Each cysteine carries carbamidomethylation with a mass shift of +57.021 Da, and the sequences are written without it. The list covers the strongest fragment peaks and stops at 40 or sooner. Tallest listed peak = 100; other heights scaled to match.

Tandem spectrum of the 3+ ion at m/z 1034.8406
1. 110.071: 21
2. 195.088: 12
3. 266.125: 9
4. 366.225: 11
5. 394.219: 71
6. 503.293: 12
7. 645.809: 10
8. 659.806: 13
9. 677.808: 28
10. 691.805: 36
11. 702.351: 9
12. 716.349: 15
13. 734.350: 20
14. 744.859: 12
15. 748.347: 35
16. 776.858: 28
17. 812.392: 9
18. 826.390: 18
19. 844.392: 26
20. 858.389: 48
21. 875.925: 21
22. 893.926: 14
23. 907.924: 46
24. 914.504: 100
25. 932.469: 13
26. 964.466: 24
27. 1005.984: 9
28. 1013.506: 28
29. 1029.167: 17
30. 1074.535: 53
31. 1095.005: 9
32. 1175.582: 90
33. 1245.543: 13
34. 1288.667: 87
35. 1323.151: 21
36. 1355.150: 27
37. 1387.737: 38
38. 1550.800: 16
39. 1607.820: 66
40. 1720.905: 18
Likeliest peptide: KAGHPFM(+15.99)W(+31.99)NQHLGYVLTCPSNLGTGLR
How sure: outside chance
Fragment matches:
1. 110.071: 21 imm H
2. 195.088: 12 int. GH
3. 266.125: 9 int. QH
4. 366.225: 11 a4
5. 394.219: 71 b4
6. 503.293: 12 y5
7. 645.809: 10 ?
8. 659.806: 13 ?
9. 677.808: 28 ?
10. 691.805: 36 b11^2
11. 702.351: 9 ?
12. 716.349: 15 ?
13. 734.350: 20 ?
14. 744.859: 12 ?
15. 748.347: 35 b12^2
16. 776.858: 28 b13^2
17. 812.392: 9 ?
18. 826.390: 18 ?
19. 844.392: 26 ?
20. 858.389: 48 b14^2
21. 875.925: 21 ?
22. 893.926: 14 ?
23. 907.924: 46 b15^2
24. 914.504: 100 y9
25. 932.469: 13 ?
26. 964.466: 24 b16^2
27. 1005.984: 9 b17-H2O^2
28. 1013.506: 28 precursor-CH4SO^3
29. 1029.167: 17 precursor-NH3^3
30. 1074.535: 53 y10
31. 1095.005: 9 b18^2
32. 1175.582: 90 y11
33. 1245.543: 13 b10
34. 1288.667: 87 y12
35. 1323.151: 21 y23-CH4SO^2
36. 1355.150: 27 y23^2
37. 1387.737: 38 y13
38. 1550.800: 16 y14
39. 1607.820: 66 y15
40. 1720.905: 18 y16

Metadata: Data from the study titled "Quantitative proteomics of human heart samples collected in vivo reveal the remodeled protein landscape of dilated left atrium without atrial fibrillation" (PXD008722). Material from Homo sapiens was analysed. Conditions of this sample: material: right atrium biopsy; clinical group: mitral valve regurgitation; fraction: 7. For digestion, trypsin was used. Mass spectrometer Q Exactive, fragmentation HCD.